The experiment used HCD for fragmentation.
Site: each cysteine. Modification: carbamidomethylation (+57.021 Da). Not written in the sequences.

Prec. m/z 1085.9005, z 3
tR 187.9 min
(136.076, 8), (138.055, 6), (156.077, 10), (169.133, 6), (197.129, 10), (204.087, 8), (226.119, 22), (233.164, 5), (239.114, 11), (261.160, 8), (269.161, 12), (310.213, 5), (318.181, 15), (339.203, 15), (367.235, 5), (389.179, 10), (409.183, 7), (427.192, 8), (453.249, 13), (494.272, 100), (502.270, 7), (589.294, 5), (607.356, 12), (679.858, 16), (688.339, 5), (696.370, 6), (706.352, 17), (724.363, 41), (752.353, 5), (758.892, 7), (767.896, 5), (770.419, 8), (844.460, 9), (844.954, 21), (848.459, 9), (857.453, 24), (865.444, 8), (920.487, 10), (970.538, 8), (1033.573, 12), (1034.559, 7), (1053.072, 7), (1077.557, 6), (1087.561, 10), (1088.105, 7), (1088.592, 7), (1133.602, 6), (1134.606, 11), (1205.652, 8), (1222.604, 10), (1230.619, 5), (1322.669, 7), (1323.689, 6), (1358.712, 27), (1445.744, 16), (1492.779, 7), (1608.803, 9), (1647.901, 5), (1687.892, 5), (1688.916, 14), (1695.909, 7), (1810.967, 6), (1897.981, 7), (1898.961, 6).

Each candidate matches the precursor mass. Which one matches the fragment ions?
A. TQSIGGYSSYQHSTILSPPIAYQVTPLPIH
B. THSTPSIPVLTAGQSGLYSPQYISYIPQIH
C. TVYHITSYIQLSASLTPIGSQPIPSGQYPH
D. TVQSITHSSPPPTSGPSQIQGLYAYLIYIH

THSTPSIPVLTAGQSGLYSPQYISYIPQIH, candidate B. Matches (b and y ions) = 4 for A, 21 for B, 1 for C and 2 for D.

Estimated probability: 0.99
Annotated peaks: 494.272 (y4+), 724.363 (b7+), 1358.712 (y11+), 857.453 (y7+), 226.119 (PQ internal), 706.352 (b7-H2O+), 679.858 (y11++), 1445.744 (y12+), 339.203 (IPQ internal), 1033.573 (b10+), 607.356 (y5+), 269.161 (y2+), 1134.606 (b11+), 239.114 (b2+), 197.129 (PV internal), 156.077 (y1+), 389.179 (PQY internal), 920.487 (b9+), 1608.803 (y13+), 970.538 (y8+), 136.076 (immonium Y), 1205.652 (b12+), 427.192 (b4+), 770.419 (y6+), 758.892 (b16-H2O++), 1897.981 (b19+), 409.183 (b4-H2O+), 502.270 (PQYI internal), 696.370 (a7+), 1133.602 (y9+), 169.133 (PV-CO internal), 589.294 (PQYIS internal), 767.896 (b16++), 310.213 (IPV internal)